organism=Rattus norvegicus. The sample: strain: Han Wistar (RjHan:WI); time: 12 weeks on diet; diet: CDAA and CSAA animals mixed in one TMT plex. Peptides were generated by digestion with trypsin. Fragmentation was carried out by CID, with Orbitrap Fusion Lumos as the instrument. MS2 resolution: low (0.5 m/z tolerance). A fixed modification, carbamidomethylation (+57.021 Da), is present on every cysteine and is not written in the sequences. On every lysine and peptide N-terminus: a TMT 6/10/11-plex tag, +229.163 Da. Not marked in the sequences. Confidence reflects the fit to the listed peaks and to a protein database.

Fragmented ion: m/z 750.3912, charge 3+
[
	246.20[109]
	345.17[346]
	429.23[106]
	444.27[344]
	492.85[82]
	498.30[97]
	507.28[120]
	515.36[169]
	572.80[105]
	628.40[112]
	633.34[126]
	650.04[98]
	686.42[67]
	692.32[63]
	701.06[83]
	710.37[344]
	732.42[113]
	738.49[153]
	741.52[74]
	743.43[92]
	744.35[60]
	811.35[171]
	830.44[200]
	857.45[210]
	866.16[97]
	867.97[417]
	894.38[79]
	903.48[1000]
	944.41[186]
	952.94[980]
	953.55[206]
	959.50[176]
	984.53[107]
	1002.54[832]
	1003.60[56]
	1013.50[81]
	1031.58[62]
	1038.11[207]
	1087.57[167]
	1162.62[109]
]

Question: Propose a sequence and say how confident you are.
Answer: TVQDALSSMQESDIAVVAR
Match confidence: 0.99

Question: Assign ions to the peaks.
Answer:
y2: 246.20
y3: 345.17
y4: 444.27
y5: 515.36
y6: 628.40
y7: 743.43
y8: 830.44
y9: 959.50
y10: 1087.57
b6: 857.45
b6^2: 429.23
b8: 1031.58
b9: 1162.62
b11^2: 710.37
b13^2: 811.35
b14^2: 867.97
b15^2: 903.48
b16^2: 952.94
b17^2: 1002.54
b18^2: 1038.11
y5-NH3: 498.30
b8-H2O: 1013.50
b9-H2O^2: 572.80
b15-H2O^2: 894.38

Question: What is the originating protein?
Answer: Apolipoprotein C-III (Apoc3, A0ABK0LZU0), residues 99 to 117.